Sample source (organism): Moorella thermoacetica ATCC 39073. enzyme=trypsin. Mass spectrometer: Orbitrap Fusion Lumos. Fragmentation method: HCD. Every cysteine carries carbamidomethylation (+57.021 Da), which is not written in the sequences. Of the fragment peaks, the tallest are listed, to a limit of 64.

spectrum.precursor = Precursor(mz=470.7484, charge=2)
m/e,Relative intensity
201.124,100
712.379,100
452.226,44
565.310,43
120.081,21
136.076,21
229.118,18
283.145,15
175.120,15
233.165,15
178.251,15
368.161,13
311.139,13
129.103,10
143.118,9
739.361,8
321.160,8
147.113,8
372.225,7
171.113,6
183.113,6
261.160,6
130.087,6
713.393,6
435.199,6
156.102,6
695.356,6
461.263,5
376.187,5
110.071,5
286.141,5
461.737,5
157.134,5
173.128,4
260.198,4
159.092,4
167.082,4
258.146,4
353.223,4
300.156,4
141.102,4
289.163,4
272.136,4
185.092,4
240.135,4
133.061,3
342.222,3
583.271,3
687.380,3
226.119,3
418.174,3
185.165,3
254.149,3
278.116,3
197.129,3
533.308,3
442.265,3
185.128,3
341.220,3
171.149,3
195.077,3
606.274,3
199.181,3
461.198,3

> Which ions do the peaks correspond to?
y1 = 175.120, y2 = 289.163, y3 = 452.226, y4 = 565.310, y5 = 712.379, b2 = 229.118, b3 = 376.187, y2-NH3 = 272.136, y3-NH3 = 435.199, y5-NH3 = 695.356, a2 = 201.124, internal IF-CO = 233.165, internal IF = 261.160, internal YN = 278.116, imm. F = 120.081, imm. Y = 136.076

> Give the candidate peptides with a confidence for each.
1. DIFLYNR - 99%

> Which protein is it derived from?
Prephenate dehydrogenase (Moth_1333, Q2RIU3), residues 241 to 247; number of other genes with the same peptide: 3.